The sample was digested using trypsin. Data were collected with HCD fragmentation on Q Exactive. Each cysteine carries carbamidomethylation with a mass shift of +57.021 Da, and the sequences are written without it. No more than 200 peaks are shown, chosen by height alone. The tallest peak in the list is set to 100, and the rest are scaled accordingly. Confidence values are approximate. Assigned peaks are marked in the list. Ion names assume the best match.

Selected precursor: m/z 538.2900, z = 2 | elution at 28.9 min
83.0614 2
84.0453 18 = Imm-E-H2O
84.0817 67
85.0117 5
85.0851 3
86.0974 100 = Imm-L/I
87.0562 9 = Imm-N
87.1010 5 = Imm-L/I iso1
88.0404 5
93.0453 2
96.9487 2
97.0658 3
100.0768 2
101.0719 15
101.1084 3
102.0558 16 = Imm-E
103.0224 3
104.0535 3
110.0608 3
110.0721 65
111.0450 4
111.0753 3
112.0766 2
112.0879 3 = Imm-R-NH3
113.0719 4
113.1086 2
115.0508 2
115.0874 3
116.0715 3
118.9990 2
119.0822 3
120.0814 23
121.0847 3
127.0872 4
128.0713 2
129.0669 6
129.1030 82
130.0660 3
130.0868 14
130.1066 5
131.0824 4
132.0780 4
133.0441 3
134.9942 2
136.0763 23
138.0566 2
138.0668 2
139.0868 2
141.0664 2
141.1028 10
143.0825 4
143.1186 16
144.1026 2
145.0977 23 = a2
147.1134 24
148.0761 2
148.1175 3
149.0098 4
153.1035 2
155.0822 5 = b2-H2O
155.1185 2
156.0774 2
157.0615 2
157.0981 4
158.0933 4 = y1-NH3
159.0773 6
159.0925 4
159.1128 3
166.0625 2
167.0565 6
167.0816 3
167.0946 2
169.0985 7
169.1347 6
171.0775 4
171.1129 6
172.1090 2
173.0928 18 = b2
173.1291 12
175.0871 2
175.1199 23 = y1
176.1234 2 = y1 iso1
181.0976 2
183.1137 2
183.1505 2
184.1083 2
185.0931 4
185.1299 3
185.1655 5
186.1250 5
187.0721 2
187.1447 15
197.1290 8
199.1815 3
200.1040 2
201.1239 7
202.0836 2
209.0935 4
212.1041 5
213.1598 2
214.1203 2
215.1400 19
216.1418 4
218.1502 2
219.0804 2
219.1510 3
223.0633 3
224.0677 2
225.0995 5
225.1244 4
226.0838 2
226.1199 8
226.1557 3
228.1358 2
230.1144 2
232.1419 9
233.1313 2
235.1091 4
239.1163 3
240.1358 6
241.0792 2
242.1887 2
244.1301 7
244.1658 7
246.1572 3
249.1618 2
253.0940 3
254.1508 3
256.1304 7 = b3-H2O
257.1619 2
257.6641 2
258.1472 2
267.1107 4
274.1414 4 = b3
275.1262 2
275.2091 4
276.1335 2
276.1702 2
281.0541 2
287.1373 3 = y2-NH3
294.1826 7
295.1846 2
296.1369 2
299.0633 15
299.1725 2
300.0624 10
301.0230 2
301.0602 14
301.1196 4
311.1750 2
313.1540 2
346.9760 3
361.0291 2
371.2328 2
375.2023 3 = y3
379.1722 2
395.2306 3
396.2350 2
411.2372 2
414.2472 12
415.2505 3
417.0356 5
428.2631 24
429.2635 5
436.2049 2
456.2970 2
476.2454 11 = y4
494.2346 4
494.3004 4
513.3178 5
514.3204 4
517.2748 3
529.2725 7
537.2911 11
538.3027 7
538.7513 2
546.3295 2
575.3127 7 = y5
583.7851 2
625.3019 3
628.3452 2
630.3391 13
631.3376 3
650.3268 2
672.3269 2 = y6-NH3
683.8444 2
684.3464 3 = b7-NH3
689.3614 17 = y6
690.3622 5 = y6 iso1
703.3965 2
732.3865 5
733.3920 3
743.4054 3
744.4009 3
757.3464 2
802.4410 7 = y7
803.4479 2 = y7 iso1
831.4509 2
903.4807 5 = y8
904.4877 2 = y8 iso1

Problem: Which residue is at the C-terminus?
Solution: It is arginine (R).

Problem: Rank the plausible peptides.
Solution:
  TATLNVTAER 0.90